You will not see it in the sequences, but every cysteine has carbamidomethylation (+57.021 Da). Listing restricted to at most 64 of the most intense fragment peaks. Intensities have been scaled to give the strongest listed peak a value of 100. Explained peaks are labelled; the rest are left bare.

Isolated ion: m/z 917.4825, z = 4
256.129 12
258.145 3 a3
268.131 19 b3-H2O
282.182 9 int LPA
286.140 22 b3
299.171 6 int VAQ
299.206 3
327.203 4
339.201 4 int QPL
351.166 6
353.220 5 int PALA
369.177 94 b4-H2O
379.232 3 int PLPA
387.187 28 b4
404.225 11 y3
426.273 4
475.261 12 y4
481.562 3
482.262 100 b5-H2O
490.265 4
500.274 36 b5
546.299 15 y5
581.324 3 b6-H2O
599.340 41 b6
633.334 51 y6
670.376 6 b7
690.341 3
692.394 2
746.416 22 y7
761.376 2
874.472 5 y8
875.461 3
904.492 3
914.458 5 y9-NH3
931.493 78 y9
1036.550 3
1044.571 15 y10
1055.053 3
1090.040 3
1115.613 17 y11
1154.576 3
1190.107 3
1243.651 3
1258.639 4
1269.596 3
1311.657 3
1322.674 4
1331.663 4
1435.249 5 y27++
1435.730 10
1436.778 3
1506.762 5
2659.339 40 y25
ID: (+42.01)-ATATIVAQPLPALAEGWTAEKDFQAIGQLSAATQR (prob. 0.99)
Precursor error: -1.2 ppm
Explained intensity: 86%
Bond coverage: 16 of 34
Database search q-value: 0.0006
Species: Verticillium dahliae
Measured neutral mass: 3665.901 Da
Stretches of unproven order: A1-A3, P9-L10, P11-Q24, T33-R35

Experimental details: The sample was obtained from Verticillium dahliae JR2. Sample details: strain: JR2; material: mycelium; medium: potato dextrose medium; time: 72 h growth; extract: GFP-Trap affinity pull-down. Proteins were cut into peptides with trypsin. Spectrometer: Q Exactive HF. Multiply charged fragments may be listed at their singly charged m/z, since the data were charge-deconvoluted.